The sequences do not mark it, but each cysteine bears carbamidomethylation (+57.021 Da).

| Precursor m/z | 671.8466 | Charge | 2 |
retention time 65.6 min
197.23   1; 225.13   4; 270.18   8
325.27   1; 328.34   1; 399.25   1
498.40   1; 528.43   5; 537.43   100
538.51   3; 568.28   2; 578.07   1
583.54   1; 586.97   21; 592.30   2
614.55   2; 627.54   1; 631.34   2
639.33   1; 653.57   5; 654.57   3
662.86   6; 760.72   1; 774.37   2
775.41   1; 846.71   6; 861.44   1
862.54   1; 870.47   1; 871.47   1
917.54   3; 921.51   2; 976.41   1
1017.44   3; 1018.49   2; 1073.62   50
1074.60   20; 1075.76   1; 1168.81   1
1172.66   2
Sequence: GIVPDTEEEVVR
Match probability: 99%
Alternatives: nothing close
Mods: none | Molecular formula: C57H95N15O22 | Calculated mass: 1341.6776 Da | Mass error: +0.8 ppm | Explained intensity: 78% | Backbone bonds with an ion: 2 of 11 | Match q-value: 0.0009 | Precursor neutral mass: 1341.679 Da | Order not fixed by the main ion series: G1-I2, P4-R12
Peaks accounted for: 270.18 b3 | 528.43 y9-H2O++ | 537.43 y9++ | 586.97 y10++ | 662.86 precursor-H2O++ | 1073.62 y9 | 1074.60 y9 iso1 | 1172.66 y10

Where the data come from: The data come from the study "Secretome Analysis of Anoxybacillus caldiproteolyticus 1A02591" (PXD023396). The origin of the sample is Thermaerobacillus caldiproteolyticus. Recorded for this sample: strain: 1A02591; material: culture supernatant (secretome); medium: casein medium (0.3% casein, 0.2% yeast extract, artificial seawater, pH 7.5); time: 12 h growth at 55°C; extract: TCA/acetone precipitated proteins, trypsin digest; genome: JAEILW000000000. Digest: trypsin. MS instrument: LTQ Orbitrap Elite | fragmentation: CID. Low-resolution MS/MS; allow 0.5 m/z on fragment masses.